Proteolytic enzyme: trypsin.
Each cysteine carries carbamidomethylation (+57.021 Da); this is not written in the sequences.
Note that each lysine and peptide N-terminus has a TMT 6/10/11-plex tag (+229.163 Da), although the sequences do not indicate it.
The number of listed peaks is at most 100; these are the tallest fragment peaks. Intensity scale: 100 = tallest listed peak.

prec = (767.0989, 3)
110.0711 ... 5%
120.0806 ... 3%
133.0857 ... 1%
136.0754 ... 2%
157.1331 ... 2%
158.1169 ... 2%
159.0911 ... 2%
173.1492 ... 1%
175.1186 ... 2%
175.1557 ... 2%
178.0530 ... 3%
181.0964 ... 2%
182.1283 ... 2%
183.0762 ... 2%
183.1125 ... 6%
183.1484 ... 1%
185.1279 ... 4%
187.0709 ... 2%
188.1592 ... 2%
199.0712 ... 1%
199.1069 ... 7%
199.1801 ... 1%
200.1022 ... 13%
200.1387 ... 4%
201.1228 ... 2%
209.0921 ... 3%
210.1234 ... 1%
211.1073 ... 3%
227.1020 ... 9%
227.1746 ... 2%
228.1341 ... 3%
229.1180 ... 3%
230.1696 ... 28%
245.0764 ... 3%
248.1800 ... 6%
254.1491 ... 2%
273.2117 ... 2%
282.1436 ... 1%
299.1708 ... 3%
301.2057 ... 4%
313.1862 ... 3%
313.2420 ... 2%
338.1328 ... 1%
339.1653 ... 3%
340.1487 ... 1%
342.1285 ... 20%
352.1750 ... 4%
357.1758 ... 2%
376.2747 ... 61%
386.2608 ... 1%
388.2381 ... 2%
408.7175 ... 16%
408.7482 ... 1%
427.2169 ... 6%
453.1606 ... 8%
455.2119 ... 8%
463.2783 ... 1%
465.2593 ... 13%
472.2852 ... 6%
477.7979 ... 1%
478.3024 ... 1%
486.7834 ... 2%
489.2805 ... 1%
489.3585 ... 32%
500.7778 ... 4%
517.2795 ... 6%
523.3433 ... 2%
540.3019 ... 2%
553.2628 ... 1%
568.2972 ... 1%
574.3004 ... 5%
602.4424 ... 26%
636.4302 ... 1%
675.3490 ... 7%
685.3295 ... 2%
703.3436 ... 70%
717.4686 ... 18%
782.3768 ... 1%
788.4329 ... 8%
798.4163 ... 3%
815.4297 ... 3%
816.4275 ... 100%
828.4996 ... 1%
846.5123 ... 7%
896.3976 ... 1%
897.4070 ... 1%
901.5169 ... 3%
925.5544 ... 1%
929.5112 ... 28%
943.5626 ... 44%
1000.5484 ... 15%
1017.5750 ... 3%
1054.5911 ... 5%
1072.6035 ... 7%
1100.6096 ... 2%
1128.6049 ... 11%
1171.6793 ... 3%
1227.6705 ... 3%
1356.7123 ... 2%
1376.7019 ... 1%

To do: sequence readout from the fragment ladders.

A neutral mass of 2298.275 Da follows from the precursor at m/z 767.0989 with charge 3+.

y series (read from the C-terminus; start 19.018, water plus a proton):
y1 376.2747: +357.2569 = K(+229.16)
y2 489.3585: +113.0838 = L/I
y3 602.4424: +113.0839 = L/I
y4 717.4686: +115.0262 = D
y5 846.5123: +129.0437 = E
y6 943.5626: +97.0503 = P
y7 1072.6035: +129.0409 = E
y8 1171.6793: +99.0758 = V
Whole peptide (MH+) minus the last y ion: 1127.60 = an unresolved gap

In the b series, reading runs from the N-terminus and begins at a proton (1.007):
b1 301.2057: +300.1984 = A with the terminal +229.16
b2 388.2381: +87.0324 = S
b3 517.2795: +129.0414 = E
b4 574.3004: +57.0209 = G
b5 703.3436: +129.0432 = E
b6 816.4275: +113.0839 = L/I
b7 929.5112: +113.0837 = L/I
b8 1000.5484: +71.0372 = A
b9 1128.6049: +128.0565 = Q
b10 1227.6705: +99.0656 = V
b11 1356.7123: +129.0418 = E

The spectrum is assigned to ASEGELLAQVEPEDLIK, calculated mass 2298.272 Da. The steps do not tell L from I, so the letters chosen there are not shown by the ladders.

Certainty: 99%
Annotated peaks: int(LA-CO) 157.1331, int(LA) 185.1279, int(EG) 187.0709, int(EP-CO) 199.1069, int(LL-CO) 199.1801, int(AQ) 200.1022, int(QV-CO) 200.1387, int(VE-CO) 201.1228, int(EP-H2O) 209.0921, int(VE-H2O) 211.1073, int(EP) 227.1020, int(LL) 227.1746, int(QV) 228.1341, int(VE) 229.1180, whole tag 230.1696, int(ED) 245.0764, a1 273.2117, int(AQV) 299.1708, b1 301.2057, int(LAQ) 313.1862, int(QVE-H2O) 339.1653, int(PED) 342.1285, int(QVE) 357.1758, y1 376.2747, b2 388.2381, int(VEPE) 455.2119, y6-H2O^2+ 463.2783, y6^2+ 472.2852, a3 489.2805, y2 489.3585, b3 517.2795, int(PEDLI) 568.2972, b4 574.3004, y3 602.4424, a5 675.3490, b5-H2O 685.3295, b5 703.3436, y4 717.4686, a6 788.4329, b6-H2O 798.4163, b6 816.4275, y5-H2O 828.4996, y5 846.5123, a7 901.5169, y6-H2O 925.5544, b7 929.5112, y6 943.5626, b8 1000.5484, y7-H2O 1054.5911, y7 1072.6035, a9 1100.6096, b9 1128.6049, y8 1171.6793, b10 1227.6705, b11 1356.7123